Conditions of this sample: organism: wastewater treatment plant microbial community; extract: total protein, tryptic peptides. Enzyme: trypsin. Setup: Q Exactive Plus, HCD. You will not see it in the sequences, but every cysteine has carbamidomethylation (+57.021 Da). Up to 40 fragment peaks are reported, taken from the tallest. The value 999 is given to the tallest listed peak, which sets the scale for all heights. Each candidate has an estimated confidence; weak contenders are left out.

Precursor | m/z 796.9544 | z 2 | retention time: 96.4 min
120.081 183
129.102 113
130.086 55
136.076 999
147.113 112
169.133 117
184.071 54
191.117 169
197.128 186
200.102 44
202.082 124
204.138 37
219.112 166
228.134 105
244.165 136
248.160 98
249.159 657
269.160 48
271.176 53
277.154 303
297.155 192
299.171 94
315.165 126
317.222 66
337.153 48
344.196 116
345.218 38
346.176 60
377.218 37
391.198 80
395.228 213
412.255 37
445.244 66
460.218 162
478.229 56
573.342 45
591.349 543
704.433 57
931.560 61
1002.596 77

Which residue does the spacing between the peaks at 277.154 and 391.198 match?
The observed gap, 114.044, agrees with the residue mass of asparagine (N), 114.043.

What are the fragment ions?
{"136.076": "imm. Y", "249.159": "a2", "591.349": "y5", "277.154": "b2", "395.228": "y3", "297.155": "internal INS-H2O", "197.128": "internal PV", "120.081": "imm. F", "460.218": "b4-H2O", "315.165": "internal INS", "202.082": "internal NS", "169.133": "internal PV-CO", "344.196": "internal PVF", "129.102": "y1-H2O", "147.113": "y1", "228.134": "internal IN", "248.160": "y2", "299.171": "internal AGAV", "391.198": "b3", "1002.596": "y10", "445.244": "internal PVFT", "931.560": "y9", "704.433": "y6", "478.229": "b4", "130.086": "y1-NH3", "184.071": "internal NS-H2O", "573.342": "y5-H2O", "200.102": "internal AGA", "377.218": "y3-H2O"}

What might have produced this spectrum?
  YINSIAGAVIPVFTK (confident, 99%)

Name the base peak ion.
m/z 136.076 is identified as imm. Y, representing the immonium ion of tyrosine.

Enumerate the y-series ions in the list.
y1, y2, y3, y5, y6, y9 and y10.

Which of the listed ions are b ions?
b2, b3 and b4.

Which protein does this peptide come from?
Ammonia monooxygenase subunit B (SAMN05216334_10989, A0A1H5UXP0, Nitrosomonas ureae), residues 405 to 419 (shared; other genes: 4).